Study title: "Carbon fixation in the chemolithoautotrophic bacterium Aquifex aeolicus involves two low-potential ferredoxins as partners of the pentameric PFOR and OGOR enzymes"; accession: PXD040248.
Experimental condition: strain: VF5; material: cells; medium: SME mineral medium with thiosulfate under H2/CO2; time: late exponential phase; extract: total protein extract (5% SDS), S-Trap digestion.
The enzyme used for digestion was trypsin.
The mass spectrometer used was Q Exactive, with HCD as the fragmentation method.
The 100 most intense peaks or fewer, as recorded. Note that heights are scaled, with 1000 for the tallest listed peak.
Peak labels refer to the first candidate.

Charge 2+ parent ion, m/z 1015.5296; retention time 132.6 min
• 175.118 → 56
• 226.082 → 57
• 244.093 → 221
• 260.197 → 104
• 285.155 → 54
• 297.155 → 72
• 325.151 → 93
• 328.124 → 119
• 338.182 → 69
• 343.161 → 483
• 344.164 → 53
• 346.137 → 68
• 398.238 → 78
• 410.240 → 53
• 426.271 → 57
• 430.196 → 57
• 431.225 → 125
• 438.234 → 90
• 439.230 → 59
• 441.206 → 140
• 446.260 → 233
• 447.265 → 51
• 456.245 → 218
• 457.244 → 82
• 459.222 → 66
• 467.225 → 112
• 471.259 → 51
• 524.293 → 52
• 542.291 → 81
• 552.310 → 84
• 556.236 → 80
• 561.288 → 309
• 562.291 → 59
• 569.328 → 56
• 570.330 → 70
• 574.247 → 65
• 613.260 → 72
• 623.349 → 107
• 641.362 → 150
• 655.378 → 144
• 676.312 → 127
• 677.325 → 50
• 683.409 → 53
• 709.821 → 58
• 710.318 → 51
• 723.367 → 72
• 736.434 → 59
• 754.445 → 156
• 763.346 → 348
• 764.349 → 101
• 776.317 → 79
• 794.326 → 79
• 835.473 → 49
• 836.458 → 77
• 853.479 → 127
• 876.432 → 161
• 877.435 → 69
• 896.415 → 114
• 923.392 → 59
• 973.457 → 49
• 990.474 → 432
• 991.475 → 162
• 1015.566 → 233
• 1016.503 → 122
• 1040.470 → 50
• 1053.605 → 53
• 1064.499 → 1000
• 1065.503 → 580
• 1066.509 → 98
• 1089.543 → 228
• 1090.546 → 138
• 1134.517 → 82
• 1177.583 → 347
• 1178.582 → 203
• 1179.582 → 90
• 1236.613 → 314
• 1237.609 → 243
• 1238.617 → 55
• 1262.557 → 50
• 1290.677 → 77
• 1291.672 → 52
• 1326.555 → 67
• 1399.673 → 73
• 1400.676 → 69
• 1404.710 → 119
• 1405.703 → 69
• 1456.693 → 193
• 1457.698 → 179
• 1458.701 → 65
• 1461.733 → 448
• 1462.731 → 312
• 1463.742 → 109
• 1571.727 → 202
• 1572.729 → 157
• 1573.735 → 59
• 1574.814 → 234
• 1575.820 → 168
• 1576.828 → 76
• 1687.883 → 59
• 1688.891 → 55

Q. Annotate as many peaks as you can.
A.
y10+	1064.50
y10+ isotope	1065.50
b3+	343.16
y14+	1461.73
y11+	1177.58
y14+ isotope	1462.73
y15+	1574.81
b2+	244.09
b4+	456.25
y11+ isotope	1178.58
y15+ isotope	1575.82
b8+	853.48
y13+	1404.71
y8+	896.42
y3+	467.23
y14+ 2nd isotope	1463.74
y10+ 2nd isotope	1066.51
b3-H2O+	325.15
y11+ 2nd isotope	1179.58
b4-H2O+	438.23
b4+ isotope	457.24
IIGN internal	398.24
b8-NH3+	836.46
y12+	1290.68
y15+ 2nd isotope	1576.83
b7-NH3+	723.37
y2+	338.18
y13+ isotope	1405.70
b2-H2O+	226.08
y1+	175.12
b5+	569.33
IGN internal	285.16
b3+ isotope	344.16
y12+ isotope	1291.67
b8-H2O+	835.47

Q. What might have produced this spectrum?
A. ENVIIGNIIPAGTGVDEYR (99%)

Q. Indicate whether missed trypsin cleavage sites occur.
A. None were missed.

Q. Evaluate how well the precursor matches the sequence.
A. -1.7 ppm, based on a calculated m/z of 1015.5313.